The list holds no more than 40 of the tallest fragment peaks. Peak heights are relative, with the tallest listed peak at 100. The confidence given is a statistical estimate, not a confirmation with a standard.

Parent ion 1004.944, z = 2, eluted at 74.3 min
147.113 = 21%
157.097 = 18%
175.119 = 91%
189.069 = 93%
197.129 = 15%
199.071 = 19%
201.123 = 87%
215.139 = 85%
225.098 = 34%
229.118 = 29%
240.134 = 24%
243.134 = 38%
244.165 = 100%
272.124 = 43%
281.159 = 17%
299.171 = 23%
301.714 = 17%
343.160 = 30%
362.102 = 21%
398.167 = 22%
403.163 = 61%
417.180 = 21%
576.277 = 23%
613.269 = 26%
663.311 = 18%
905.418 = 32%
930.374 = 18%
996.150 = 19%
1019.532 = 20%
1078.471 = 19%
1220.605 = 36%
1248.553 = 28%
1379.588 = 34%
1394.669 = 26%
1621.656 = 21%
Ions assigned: y1 +K at 147.11, y2 +P at 244.17, y5 +NSM at 576.28, y6 +S at 663.31, y8 +NQ at 905.42, y11 +DDI at 1248.55, y12 +M at 1379.59, b2 +MG at 189.07, b4 +VD at 403.16, b6-NH3 at 613.27, GVD internal at 272.12, DLN internal at 343.16, MDD internal at 362.10
Top candidate: MGVDLNMDDINQSNSMPK
P(correct): 99%
Competing matches: none found
Formula: C80H133N23O31S3
Observed mass: 2007.873 Da
Order not fixed by the main ion series: M1-G2, V3-D4, L5-N6, D8-I10, N11-Q12, N14-M16

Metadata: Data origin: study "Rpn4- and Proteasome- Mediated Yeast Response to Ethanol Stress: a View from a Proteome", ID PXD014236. Origin (species): Saccharomyces cerevisiae. Baker's yeast strains (wild type, RPN4 deletion, and reduced-proteasome PRE1 promoter mutant) were exposed briefly to ethanol. The proteomes were compared to see how the ubiquitin-proteasome system and Rpn4 shape the ethanol stress response. Experimental condition: medium: YPD. Proteolysis was carried out with trypsin. The spectra were recorded on Q Exactive HF.